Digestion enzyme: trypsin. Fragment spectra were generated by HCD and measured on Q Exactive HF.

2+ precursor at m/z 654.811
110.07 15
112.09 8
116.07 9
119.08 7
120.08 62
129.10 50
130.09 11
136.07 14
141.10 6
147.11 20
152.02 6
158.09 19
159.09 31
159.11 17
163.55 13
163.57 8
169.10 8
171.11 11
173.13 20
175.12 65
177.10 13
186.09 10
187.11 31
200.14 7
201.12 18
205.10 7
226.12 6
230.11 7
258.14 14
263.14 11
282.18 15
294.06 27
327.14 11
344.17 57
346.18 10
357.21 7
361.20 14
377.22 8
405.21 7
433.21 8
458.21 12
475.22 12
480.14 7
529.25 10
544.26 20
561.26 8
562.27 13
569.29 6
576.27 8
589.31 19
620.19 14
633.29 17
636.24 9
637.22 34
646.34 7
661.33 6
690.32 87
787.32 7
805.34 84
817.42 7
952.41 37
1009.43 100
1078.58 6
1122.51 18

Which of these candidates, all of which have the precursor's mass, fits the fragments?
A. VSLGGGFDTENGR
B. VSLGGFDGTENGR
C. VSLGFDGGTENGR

Answer: C, VSLGFDGGTENGR.

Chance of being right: 99%
Annotated peaks:
1009.43 → y10
690.32 → y7
805.34 → y8
175.12 → y1
120.08 → imm(F)
952.41 → y9
187.11 → b2
173.13 → internal SL-CO
158.09 → y1-NH3
1122.51 → y11
201.12 → internal SL
633.29 → y6
159.11 → a2
282.18 → b3-H2O
258.14 → internal SLG
177.10 → internal GF-CO
475.22 → y4
171.11 → internal LG
346.18 → y3
576.27 → y5
112.09 → imm(R-NH3)
433.21 → internal LGFD
169.10 → b2-H2O
205.10 → internal GF
357.21 → b4
405.21 → internal SLGF